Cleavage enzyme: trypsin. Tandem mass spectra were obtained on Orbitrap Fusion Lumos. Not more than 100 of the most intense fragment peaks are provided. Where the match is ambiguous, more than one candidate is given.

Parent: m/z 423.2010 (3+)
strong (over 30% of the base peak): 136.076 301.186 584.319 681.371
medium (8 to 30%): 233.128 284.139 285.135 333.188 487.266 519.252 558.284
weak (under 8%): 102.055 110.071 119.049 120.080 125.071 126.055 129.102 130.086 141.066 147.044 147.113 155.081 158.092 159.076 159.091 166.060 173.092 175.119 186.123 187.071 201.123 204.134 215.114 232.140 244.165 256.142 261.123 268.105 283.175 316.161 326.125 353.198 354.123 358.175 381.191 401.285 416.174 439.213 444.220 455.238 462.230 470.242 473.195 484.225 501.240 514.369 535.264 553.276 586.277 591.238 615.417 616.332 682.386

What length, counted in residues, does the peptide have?
Residues: 11.

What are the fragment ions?
- y1 +R, 175.119
- y2 +G, 232.140
- y3 +T, 333.188
- y4 +E, 462.230
- y5 +G, 519.252
- b2 +FH, 285.135
- b3 +M, 416.174
- b4 +G, 473.195
- b5 +L, 586.277
- y1-NH3, 158.092
- y2-NH3, 215.114
- y3-NH3, 316.161
- y4-H2O, 444.220
- y5-H2O, 501.240
- a5, 558.284
- int(HMG), 326.125
- int(HMGL), 439.213
- immonium E, 102.055
- immonium H, 110.071
- immonium F, 120.080
- immonium Y, 136.076

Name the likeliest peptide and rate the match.
FHMGLYGETGR (0.99)
Apparently also in the isolation window: YPPWPGK (2+, m/z 422.72): y1 147.113, y2 204.134, b2 261.123, y3 301.186, b3 358.175, y4 487.266, y5 584.319, y6 681.371